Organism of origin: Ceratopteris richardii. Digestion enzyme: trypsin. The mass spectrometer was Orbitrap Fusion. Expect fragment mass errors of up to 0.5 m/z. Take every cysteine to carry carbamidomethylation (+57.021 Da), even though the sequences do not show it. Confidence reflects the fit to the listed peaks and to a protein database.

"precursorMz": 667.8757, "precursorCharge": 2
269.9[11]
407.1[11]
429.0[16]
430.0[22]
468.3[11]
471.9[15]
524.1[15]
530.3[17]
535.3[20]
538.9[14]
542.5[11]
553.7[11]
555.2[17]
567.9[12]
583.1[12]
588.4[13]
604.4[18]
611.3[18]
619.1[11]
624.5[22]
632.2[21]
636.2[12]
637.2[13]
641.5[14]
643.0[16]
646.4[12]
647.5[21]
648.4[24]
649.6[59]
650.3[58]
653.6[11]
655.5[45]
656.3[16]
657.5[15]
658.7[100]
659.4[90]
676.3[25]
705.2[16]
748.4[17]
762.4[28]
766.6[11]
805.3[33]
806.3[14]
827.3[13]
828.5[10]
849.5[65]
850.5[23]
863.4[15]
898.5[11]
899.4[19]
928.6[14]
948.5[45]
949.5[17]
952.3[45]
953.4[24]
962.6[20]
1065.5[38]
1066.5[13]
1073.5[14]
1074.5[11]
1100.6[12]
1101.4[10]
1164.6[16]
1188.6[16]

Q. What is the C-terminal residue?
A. Residue: arginine (R).

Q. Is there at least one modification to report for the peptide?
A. No, none.

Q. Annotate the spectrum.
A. 535.3: y4, 648.4: y5, 762.4: y7, 849.5: y8, 948.5: y9, 567.9: y11++, 611.3: y12++, 468.3: b5-H2O, 555.2: b6-H2O, 658.7: parent-H2O++, 850.5: y8 13C, 949.5: y9 13C

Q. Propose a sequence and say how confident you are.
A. LSSVVSGGLFNVR
Chance of being right: 0.99

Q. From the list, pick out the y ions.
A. y4, y5, y7, y8, y9, y11 and y12.